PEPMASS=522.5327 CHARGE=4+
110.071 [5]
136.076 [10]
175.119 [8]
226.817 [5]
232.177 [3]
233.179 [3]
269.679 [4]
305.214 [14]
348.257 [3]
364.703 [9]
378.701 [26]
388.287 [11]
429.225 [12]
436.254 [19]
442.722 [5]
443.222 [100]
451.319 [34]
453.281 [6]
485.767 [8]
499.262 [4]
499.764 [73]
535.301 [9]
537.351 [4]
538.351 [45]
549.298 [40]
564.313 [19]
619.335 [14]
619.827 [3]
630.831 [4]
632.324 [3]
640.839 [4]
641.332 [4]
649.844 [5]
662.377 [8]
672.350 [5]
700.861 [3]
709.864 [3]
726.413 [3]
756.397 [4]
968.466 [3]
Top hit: (tmtpro)-DAAGHELVYTGMSK(tmtpro)
Certainty: confident, 99%
Measured neutral mass: 2086.102 Da; Residues whose order the peaks leave open: D1-G4
Explained peaks: 110.071 = immonium H, 136.076 = immonium Y, 269.679 = y2(2+), 305.214 = cleaved tag, 378.701 = b5(2+), 443.222 = b6(2+), 451.319 = y1, 499.764 = b7(2+), 538.351 = y2, 549.298 = b8(2+), 619.335 = b4, 630.831 = b9(2+), 672.350 = b10-H2O(2+), 700.861 = b11-H2O(2+), 709.864 = b11(2+), 726.413 = y4, 756.397 = b5

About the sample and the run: The protein sample was treated with trypsin for digestion. MS instrument: Orbitrap Fusion Lumos.